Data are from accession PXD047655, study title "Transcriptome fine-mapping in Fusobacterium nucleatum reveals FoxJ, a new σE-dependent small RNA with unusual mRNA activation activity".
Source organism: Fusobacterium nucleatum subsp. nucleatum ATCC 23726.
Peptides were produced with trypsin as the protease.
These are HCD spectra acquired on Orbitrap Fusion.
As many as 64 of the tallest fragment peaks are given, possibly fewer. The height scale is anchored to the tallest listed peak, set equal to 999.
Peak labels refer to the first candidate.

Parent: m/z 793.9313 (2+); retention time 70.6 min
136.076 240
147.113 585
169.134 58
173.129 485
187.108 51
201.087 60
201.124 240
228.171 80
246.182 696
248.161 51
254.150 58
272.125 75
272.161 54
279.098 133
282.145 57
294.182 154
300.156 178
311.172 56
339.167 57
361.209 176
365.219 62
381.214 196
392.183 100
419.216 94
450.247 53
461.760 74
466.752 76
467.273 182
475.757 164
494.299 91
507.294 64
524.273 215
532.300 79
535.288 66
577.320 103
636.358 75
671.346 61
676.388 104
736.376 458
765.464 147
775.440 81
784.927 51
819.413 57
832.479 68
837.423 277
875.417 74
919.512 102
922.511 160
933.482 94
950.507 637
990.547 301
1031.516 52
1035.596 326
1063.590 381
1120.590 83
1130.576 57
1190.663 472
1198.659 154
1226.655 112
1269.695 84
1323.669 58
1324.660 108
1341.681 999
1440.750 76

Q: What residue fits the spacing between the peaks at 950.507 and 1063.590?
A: A gap of 113.083 fits leucine or isoleucine (L/I), residue mass 113.084.

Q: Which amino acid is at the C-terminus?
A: Lysine [K].

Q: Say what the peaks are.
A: 136.08 imm. Y, 147.11 y1+, 228.17 y2-H2O+, 246.18 y2+, 279.10 int YD, 311.17 b3+, 361.21 y3+, 392.18 int IYD, 419.22 b8++, 450.25 b4-NH3+, 466.75 b9-H2O++, 467.27 b4+, 475.76 b9++, 524.27 y4+, 532.30 b10++, 671.35 b12++, 736.38 b7+, 784.93 prec-H2O++, 819.41 b8-H2O+, 837.42 b8+, 922.51 a9+, 933.48 b9-NH3+, 950.51 b9+, 1035.60 a10+, 1063.59 b10+, 1120.59 y10+, 1198.66 a11+, 1226.66 b11+, 1323.67 b12-H2O+, 1324.66 b12-NH3+, 1341.68 b12+, 1440.75 b13+

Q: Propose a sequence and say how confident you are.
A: NPVRPGDTLIYDVK [firm]